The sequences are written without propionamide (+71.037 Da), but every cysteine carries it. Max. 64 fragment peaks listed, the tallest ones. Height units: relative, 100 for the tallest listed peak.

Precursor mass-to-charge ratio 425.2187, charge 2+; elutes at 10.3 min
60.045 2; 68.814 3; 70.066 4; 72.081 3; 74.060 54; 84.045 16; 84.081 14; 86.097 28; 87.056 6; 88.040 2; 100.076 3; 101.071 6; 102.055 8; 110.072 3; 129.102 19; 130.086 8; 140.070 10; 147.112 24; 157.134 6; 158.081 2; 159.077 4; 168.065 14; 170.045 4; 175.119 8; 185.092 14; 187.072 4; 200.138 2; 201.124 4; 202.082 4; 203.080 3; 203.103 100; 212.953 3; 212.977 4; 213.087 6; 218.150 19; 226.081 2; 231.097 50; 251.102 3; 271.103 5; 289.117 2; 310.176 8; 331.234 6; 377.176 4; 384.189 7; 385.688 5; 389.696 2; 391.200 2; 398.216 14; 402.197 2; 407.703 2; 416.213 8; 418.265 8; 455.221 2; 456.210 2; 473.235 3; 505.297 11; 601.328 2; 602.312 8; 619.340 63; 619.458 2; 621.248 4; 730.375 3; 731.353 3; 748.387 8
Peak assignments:
147.112  y1 +K
218.150  y2 +A
331.234  y3 +L
418.265  y4 +S
505.297  y5 +S
619.340  y6 +N
310.176  y6 2+
748.387  y7 +E
231.097  b2 +TE
129.102  y1-H2O
130.086  y1-NH3
200.138  y2-H2O
201.124  y2-NH3
601.328  y6-H2O
602.312  y6-NH3
730.375  y7-H2O
731.353  y7-NH3
213.087  b2-H2O
74.060  a1
203.103  a2
416.213  precursor-H2O 2+
202.082  internal-NS
271.103  internal-NSS-H2O
289.117  internal-NSS
402.197  internal-NSSL
60.045  immonium S
84.045  immonium E-H2O
84.081  immonium K-NH3
86.097  immonium L/I
87.056  immonium N
102.055  immonium E
Rank 1: TENSSLAK - confident, 99%
Formula: C34H60N10O15
Precursor error: -1.3 ppm
Intensity explained: 77%
Bonds covered: 7 of 7
From protein: Kinectin 1 (KTN1, A0AAA9SFW6)
Residues: 770-777
Taxon: Bos taurus
Neutral mass: 848.423 Da
Stretches of unproven order: none

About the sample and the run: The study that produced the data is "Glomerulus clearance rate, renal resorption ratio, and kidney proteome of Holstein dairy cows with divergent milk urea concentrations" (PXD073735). The sample was sourced from Bos taurus. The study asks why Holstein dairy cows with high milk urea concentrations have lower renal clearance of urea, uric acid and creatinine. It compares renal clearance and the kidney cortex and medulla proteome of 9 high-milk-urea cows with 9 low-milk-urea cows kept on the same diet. Proteins were cut into peptides with trypsin. Acquired on Q Exactive HF.